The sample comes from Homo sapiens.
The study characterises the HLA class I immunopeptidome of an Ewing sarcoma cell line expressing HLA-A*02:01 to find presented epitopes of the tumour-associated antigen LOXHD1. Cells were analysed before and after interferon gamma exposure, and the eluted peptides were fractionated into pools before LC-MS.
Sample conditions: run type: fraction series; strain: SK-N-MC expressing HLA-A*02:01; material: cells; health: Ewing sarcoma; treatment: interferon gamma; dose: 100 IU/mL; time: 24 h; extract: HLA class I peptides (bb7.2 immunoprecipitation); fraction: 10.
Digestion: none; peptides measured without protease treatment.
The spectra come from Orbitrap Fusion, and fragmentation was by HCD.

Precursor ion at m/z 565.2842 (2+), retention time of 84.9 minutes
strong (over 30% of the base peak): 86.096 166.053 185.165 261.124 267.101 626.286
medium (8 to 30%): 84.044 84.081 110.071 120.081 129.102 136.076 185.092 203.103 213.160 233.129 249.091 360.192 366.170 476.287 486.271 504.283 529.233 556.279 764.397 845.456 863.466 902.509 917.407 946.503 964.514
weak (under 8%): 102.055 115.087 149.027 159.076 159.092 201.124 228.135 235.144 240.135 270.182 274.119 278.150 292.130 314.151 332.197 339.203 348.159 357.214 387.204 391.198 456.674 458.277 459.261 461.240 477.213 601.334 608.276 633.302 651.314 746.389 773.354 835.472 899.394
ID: VLGSFPYVTM[+15.9949]
Estimated probability: 99%
Modifications: oxidation on M10
Monoisotopic mass: 1128.5525 Da
Mass error: +1.2 ppm
Explained intensity: 81%
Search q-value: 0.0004
From protein: Translocation protein SEC63 homolog (SEC63, Q9UGP8)
Taxon: Homo sapiens
Order not shown by the fragments: V1-L2
Labelled peaks: y2 (267.101), y1 (166.053), y5 (626.286), L/I immonium (86.096), a2 (185.165), int(PY) (261.124), b8 (863.466), int(PY-28) (233.129), b2 (213.160), b5 (504.283), y8 (917.407), F immonium (120.081), b8-18 (845.456), Y immonium (136.076), int(PYV) (360.192), b9 (964.514), y2-64 (203.103), y3 (366.170), b9-18 (946.503), b5-18 (486.271), y2-18 (249.091), b7 (764.397), a5 (476.287), parent-18(2+) (556.279), y4 (529.233), y6 (773.354), int(GSF-18) (274.119), b4 (357.214), y1-64 (102.055), b7-18 (746.389), b3 (270.182), y5-18 (608.276), b4-18 (339.203), a8 (835.472), int(PYVT) (461.240), int(GSF) (292.130), int(VT) (201.124), b6 (601.334), y8-18 (899.394), y3-18 (348.159)